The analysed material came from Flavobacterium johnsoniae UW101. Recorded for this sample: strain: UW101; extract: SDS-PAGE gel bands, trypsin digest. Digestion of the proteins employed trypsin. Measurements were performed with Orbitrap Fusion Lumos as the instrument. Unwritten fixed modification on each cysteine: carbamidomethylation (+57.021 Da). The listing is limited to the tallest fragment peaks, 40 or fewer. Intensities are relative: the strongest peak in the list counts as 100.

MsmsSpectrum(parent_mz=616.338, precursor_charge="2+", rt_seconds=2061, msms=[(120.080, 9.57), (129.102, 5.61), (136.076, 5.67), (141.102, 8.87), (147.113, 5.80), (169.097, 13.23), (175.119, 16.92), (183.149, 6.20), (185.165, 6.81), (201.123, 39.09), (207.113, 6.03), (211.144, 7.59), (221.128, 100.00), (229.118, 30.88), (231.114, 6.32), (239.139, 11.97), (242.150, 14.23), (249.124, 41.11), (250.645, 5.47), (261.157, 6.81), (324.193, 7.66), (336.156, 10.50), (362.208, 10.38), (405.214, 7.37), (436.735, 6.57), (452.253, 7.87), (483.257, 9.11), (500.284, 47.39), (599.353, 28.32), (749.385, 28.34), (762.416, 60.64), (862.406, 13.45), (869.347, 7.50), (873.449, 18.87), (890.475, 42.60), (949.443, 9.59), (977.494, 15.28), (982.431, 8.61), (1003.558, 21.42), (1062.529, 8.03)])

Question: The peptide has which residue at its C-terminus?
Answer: Arginine, written R.

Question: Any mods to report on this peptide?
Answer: No modification to report.

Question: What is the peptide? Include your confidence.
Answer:
  EVIQYVPLDR - near certain, 99%

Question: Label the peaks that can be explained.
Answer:
ion	m/z
imm(Y)	136.076
y1	175.119
PL-28 internal	183.149
a2	201.123
PL internal	211.144
b2	229.118
IQ internal	242.150
b3-18	324.193
IQY internal	405.214
y7-18^2	436.735
b4-18	452.253
y4-17	483.257
y4	500.284
y5	599.353
y6	762.416
y7-17	873.449
y7	890.475
y8	1003.558

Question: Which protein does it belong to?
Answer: Sec-independent protein translocase TatD (Fjoh_4741, A5FAN5), residues 191 to 200.

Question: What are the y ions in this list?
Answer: y1, y4, y5, y6, y7 and y8.